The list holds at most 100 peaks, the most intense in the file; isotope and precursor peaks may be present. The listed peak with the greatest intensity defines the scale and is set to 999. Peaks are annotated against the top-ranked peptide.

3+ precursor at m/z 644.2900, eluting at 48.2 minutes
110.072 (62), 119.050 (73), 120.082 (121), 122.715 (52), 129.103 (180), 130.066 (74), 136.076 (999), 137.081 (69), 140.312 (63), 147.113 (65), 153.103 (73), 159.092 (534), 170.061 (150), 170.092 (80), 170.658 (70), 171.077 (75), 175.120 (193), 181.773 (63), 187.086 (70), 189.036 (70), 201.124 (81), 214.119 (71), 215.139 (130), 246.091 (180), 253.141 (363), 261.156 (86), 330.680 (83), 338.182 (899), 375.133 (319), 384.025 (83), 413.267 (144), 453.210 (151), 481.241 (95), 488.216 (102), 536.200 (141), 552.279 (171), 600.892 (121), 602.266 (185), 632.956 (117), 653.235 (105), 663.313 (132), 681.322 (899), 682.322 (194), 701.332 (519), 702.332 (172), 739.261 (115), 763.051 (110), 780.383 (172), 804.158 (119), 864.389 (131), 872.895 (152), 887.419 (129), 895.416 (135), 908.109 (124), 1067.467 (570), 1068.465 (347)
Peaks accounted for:
y1 175.120
y2 338.182
y3 453.210
y4 552.279
y5 681.322
y6 780.383
y7 895.416
y9 1067.467
b2 246.091
b3 375.133
b4 488.216
b5 602.266
b6 701.332
b7 864.389
y5-H2O 663.313
internal NV 214.119
imm Y 136.076
imm Y isotope 137.081
y5 isotope 682.322
b6 isotope 702.332
y9 isotope 1068.465
Proposed peptides:
1) NMELNVYGDDVEVDYR (0.99)
Formula: C82H123N21O31S
Calculated mass: 1929.8415 Da
Share of listed intensity explained: 61%
Bond coverage: 13 of 15
Source protein: GPI-anchor transamidase (PIGK, Q92643)
Position in protein: 107-122
Organism: Homo sapiens
Order not shown by the fragments: N1-M2, G8-D9

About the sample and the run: The sample was obtained from Homo sapiens. Protease: trypsin. Precursor fragmentation: HCD.